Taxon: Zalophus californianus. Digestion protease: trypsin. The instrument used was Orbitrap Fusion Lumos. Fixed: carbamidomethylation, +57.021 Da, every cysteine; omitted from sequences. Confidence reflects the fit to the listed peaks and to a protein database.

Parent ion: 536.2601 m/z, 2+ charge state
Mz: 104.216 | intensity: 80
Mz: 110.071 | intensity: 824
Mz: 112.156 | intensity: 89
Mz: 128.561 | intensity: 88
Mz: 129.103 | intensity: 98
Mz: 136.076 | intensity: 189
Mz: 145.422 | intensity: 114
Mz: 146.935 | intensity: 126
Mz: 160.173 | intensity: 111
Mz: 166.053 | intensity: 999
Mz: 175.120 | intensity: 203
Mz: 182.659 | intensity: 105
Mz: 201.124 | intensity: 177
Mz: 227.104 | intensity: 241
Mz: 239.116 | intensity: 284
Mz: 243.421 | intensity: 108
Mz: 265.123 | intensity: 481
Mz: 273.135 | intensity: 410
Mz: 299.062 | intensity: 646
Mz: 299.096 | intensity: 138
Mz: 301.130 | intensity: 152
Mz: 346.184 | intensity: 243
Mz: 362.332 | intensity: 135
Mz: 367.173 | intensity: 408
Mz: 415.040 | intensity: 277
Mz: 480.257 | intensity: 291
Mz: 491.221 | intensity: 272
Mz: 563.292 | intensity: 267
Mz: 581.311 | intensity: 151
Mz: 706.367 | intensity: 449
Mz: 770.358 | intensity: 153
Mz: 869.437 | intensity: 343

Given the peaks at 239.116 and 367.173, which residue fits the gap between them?
Spacing 128.057 -> glutamine (Q), residue mass 128.059.

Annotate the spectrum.
166.053 y(1); 265.123 y(2); 491.221 y(4); 239.116 b(2); 367.173 b(3); 480.257 b(4); 581.311 b(5); 201.124 y(2)-CH4SO; 563.292 b(5)-H2O; 227.104 int(PE); 110.071 immonium H

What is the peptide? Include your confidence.
THQLTPEVM[Oxidation]
Assignment confidence: firm, 99%

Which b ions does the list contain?
b2, b3, b4 and b5.

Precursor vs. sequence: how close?
m/z calculated: 536.2606. Resulting error: -0.9 ppm.